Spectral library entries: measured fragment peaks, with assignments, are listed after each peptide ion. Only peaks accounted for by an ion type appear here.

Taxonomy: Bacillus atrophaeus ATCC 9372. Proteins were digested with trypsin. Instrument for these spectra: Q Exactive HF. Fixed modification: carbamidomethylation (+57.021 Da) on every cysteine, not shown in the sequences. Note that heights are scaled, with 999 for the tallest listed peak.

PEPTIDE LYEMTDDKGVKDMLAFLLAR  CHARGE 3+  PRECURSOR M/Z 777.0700
1333.778; 216 y12+
1177.676; 218 y10+
1152.519; 65 b10+
1108.562; 229 y19++
1049.585; 292 y9+
1032.548; 47 y9-NH3+
1027.024; 643 y18++
1018.020; 260 y18-H2O++
962.504; 413 y17++
953.497; 47 y17-H2O++
934.560; 236 y8+
896.986; 256 y16++
887.975; 47 y16-H2O++
846.454; 78 y15++
803.514; 186 y7+
788.949; 147 y14++
731.434; 247 y13++
690.429; 406 y6+
619.391; 279 y5+
589.339; 66 y10++
472.322; 99 y4+
406.196; 197 b3+
359.239; 86 y3+
293.112; 129 internal YE
277.154; 403 b2+
265.117; 77 internal YE-CO
249.159; 999 a2+
246.155; 55 y2+
233.095; 46 internal MT
217.081; 49 internal TD
175.119; 139 y1+
Confidence: confident, 99%

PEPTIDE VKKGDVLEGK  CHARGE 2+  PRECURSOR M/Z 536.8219
869.509; 27 b8+
845.473; 398 y8+
827.455; 38 y8-H2O+
740.463; 14 b7+
717.377; 243 y7+
699.367; 32 y7-H2O+
660.353; 22 y6+
642.346; 54 y6-H2O+
545.328; 56 y5+
528.318; 29 b5+
527.816; 27 prec-H2O++
487.287; 202 y9++
478.777; 21 y9-NH3++
446.260; 40 y4+
423.242; 90 y8++
414.728; 35 y8-NH3++
385.210; 14 internal GDVL
333.176; 37 y3+
315.166; 29 y3-H2O+
301.151; 24 internal KGD
228.171; 100 b2+
211.145; 24 b2-NH3+
204.134; 203 y2+
186.123; 40 y2-H2O+
147.113; 74 y1+
130.086; 35 y1-NH3+
129.102; 999 y1-H2O+
86.097; 14 L/I immonium
84.081; 153 K-NH3 immonium
Confidence: confident, 99%

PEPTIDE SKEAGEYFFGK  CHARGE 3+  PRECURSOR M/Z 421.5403
772.360; 39 y6-H2O+
765.338; 77 b7+
661.333; 197 y5+
602.280; 176 b6+
584.263; 52 b6-H2O+
515.244; 58 y9-H2O++
498.270; 425 y4+
473.229; 114 b5+
416.210; 48 b4+
351.202; 620 y3+
345.173; 44 b3+
327.168; 50 b3-H2O+
311.138; 83 internal YF
283.144; 129 internal YF-CO
216.134; 73 b2+
204.134; 568 y2+
187.108; 49 y2-NH3+
187.071; 126 internal GE
186.123; 127 y2-H2O+
147.113; 261 y1+
136.076; 999 Y immonium
130.086; 101 y1-NH3+
129.102; 525 y1-H2O+
129.066; 55 internal AG
120.081; 801 F immonium
102.055; 226 E immonium
Confidence: confident, 99%

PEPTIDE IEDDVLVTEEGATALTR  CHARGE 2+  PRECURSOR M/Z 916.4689
1260.675; 481 y12+
1147.590; 513 y11+
1129.564; 59 y11-H2O+
1048.524; 999 y10+
947.478; 272 y9+
818.436; 212 y8+
689.389; 183 y7+
685.334; 109 b6+
657.343; 65 a6+
632.375; 47 y6+
572.253; 226 b5+
561.327; 96 y5+
554.241; 58 b5-H2O+
544.263; 98 a5+
473.186; 198 b4+
459.172; 137 internal EDDV
443.211; 88 internal DDVL
360.102; 85 internal EDD
342.093; 58 internal EDD-H2O
330.129; 119 internal DDV
328.185; 47 internal DVL
276.166; 44 y2+
243.133; 114 b2+
215.138; 81 a2+
215.102; 39 internal DV
213.160; 59 internal VL
185.163; 36 internal VL-CO
175.119; 60 y1+
Confidence: confident, 99%

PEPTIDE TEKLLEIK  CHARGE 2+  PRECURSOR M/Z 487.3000
743.500; 299 y6+
714.396; 111 b6+
615.405; 361 y5+
597.393; 70 y5-H2O+
502.320; 162 y4+
484.312; 94 y4-H2O+
478.295; 68 prec-H2O++
472.272; 84 b4+
427.768; 98 y7-H2O++
372.252; 147 y6++
363.740; 72 y6-NH3++
356.215; 129 internal LLE
260.196; 454 y2+
231.097; 265 b2+
213.086; 82 b2-H2O+
203.102; 505 a2+
147.112; 502 y1+
130.086; 297 y1-NH3+
129.102; 999 y1-H2O+
102.055; 162 E immonium
86.097; 787 L/I immonium
84.081; 570 K-NH3 immonium
84.045; 243 E-H2O immonium
74.060; 225 a1+
Confidence: confident, 99%

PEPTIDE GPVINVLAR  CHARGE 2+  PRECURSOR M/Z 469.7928
784.498; 196 y7+
685.434; 687 y6+
572.351; 653 y5+
458.310; 196 y4+
441.283; 93 y8++
359.239; 158 y3+
254.149; 408 b3+
246.154; 71 y2+
226.154; 227 a3+
213.160; 57 internal VI
197.128; 82 internal PV
185.164; 119 internal VI-CO
175.119; 430 y1+
169.133; 91 internal PV-CO
155.081; 999 b2+
127.087; 476 a2+
86.097; 612 L/I immonium
72.081; 458 V immonium
70.066; 390 P immonium
Confidence: confident, 99%